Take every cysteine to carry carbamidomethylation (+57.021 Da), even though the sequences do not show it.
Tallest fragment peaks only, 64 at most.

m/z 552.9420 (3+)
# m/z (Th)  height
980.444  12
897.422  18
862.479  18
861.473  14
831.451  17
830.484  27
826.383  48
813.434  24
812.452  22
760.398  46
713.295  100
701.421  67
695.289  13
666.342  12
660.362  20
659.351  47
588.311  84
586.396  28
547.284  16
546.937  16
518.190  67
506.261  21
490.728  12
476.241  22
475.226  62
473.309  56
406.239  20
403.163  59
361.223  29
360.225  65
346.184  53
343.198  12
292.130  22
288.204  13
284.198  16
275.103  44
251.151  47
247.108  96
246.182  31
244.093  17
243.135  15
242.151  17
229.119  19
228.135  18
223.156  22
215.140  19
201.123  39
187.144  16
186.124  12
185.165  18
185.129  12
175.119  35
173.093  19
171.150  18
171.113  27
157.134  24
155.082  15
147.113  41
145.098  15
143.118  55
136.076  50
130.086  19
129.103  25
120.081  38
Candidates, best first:
1. HLTMDDLATALEGNR (high)
PTMs: none
Formula: C68H113N21O25S
Calculated monoisotopic mass: 1655.7937 Da
Precursor error: +6.3 ppm
Backbone bonds with an ion: 9 of 14
From protein: Branched-chain-amino-acid aminotransferase, cytosolic (Bcat1, P24288)
Location: 310-324
Protein's organism: Mus musculus
Precursor neutral mass: 1655.804 Da
Order not fixed by the main ion series: H1-L2, T3-D6, G13-N14
Fragment matches:
- 175.119: y1
- 346.184: y3
- 475.226: y4
- 588.311: y5
- 659.351: y6
- 760.398: y7
- 251.151: b2
- 713.295: b6
- 826.383: b7
- 897.422: b8
- 813.434: y8-H2O
- 695.289: b6-H2O
- 980.444: b9-H2O
- 490.728: b9-H2O^2
- 223.156: a2
- 546.937: p-H2O^3

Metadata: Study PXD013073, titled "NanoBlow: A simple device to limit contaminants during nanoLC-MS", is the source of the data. Taxonomy: Mus musculus. Sample conditions: material: brain tryptic digest; dose: 100 ng peptide injected. The proteins underwent trypsin digestion. Acquired on Q Exactive with HCD.